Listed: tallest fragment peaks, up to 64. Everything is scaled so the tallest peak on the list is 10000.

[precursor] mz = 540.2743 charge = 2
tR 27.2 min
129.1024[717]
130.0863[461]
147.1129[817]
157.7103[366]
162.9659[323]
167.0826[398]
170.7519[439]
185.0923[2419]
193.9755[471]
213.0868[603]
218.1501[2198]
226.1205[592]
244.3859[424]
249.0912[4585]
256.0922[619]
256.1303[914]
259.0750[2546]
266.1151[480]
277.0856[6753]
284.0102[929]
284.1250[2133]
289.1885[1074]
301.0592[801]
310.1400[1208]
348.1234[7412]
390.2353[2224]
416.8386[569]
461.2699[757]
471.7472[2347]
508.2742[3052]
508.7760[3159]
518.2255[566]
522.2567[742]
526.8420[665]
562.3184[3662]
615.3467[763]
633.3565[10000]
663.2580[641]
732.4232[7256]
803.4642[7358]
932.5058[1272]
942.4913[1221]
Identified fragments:
* 147.11 = y1 +K
* 218.15 = y2 +A
* 289.19 = y3 +A
* 390.24 = y4 +T
* 461.27 = y5 +A
* 562.32 = y6 +T
* 633.36 = y7 +A
* 732.42 = y8 +V
* 803.46 = y9 +A
* 932.51 = y10 +E
* 277.09 = b2 +M[Oxidation]E
* 348.12 = b3 +A
* 518.23 = b5 +VA
* 129.10 = y1-H2O
* 130.09 = y1-NH3
* 615.35 = y7-H2O
* 213.09 = b2-CH4SO
* 259.08 = b2-H2O
* 284.13 = b3-CH4SO
* 249.09 = a2
* 508.27 = parent-CH4SO^2+
* 508.78 = parent-CH4SO^2+ isotope
Rank 1: M[Oxidation]EAVATATAAK
Assignment confidence: very strong
Modified residues: oxidation on M1
Intensity explained: 81%
Protein's organism: Homo sapiens
Measured neutral mass: 1078.534 Da
Stretches of unproven order: none

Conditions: The sample originates from Homo sapiens. The peptides come from proteins digested with trypsin. For these spectra the fragmentation method was HCD.